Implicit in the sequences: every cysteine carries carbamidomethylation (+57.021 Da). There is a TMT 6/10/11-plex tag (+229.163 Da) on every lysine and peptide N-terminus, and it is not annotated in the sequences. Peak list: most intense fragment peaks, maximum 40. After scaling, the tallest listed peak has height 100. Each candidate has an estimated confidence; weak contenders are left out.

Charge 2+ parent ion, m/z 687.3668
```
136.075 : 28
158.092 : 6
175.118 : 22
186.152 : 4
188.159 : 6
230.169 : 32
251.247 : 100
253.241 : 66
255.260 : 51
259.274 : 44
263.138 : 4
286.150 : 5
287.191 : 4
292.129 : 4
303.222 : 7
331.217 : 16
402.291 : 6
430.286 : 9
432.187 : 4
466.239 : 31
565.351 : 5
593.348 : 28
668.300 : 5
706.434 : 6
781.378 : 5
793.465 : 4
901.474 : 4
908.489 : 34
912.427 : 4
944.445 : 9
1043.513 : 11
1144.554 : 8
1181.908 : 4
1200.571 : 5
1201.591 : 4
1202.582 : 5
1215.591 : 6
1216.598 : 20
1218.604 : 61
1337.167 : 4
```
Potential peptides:
* TVYISDYQR (secure, 99%)
Molecular formula: C59[13C]4H97N14[15N]O19
Theoretical neutral mass: 1372.7190 Da
Precursor error: +0.1 ppm
Share of listed intensity explained: 39%
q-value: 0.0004
Observed mass: 1372.719 Da
Ion assignments:
- b6, 908.49
- cleaved tag, 230.17
- y3, 466.24
- b3, 593.35
- immonium Y, 136.08
- y1, 175.12
- b1, 331.22
- y8, 1043.51
- y7, 944.45
- b2, 430.29
- a1, 303.22
- a2, 402.29
- b4, 706.43
- y1-NH3, 158.09
- y6, 781.38
- a3, 565.35
- y2-NH3, 286.15
- y5, 668.30
- b5, 793.47

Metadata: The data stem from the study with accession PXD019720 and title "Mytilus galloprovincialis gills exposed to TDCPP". The biological material was derived from Mytilus galloprovincialis. Sample details: run type: fraction series; material: gills; mixed conditions: control, solvent control (acetone) and TDCPP 10 µg/L at 7 and 28 days; extract: high pH reversed-phase peptide fraction; fraction: fraction 3. The digest was prepared with trypsin. These spectra were measured on LTQ Orbitrap Elite.